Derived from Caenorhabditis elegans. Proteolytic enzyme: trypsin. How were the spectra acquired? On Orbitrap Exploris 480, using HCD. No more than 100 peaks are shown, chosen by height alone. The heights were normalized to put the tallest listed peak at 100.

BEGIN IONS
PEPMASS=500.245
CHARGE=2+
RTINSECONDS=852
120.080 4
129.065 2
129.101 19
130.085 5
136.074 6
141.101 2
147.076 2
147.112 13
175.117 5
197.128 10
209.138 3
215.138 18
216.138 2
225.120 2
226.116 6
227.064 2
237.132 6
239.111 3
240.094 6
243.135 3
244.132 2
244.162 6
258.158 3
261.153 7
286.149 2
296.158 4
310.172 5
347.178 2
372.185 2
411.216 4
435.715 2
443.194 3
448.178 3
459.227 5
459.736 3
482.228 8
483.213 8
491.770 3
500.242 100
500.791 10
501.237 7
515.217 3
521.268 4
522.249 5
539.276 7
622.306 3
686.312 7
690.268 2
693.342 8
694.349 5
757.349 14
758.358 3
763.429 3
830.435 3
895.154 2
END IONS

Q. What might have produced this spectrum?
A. ELAM(ox)QTYK (99%)

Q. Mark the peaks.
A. 500.242 -> precursor²⁺, 129.101 -> y1-H2O, 215.138 -> a2, 757.349 -> y6, 147.112 -> y1, 686.312 -> y5, 539.276 -> y4, 136.074 -> imm(Y), 130.085 -> y1-NH3, 522.249 -> y4-NH3, 310.172 -> y2, 296.158 -> b3-H2O, 411.216 -> y3, 521.268 -> y4-H2O, 758.358 -> y6 13C, 243.135 -> b2, 443.194 -> b4-H2O, 225.120 -> b2-H2O, 216.138 -> a2 13C, 435.715 -> y7²⁺

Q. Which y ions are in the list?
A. y1, y2, y3, y4, y5, y6 and y7.

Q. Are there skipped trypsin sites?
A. No missed sites.

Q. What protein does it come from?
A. RNA helicase (ddx-46, Q965K2), residues 388 to 395.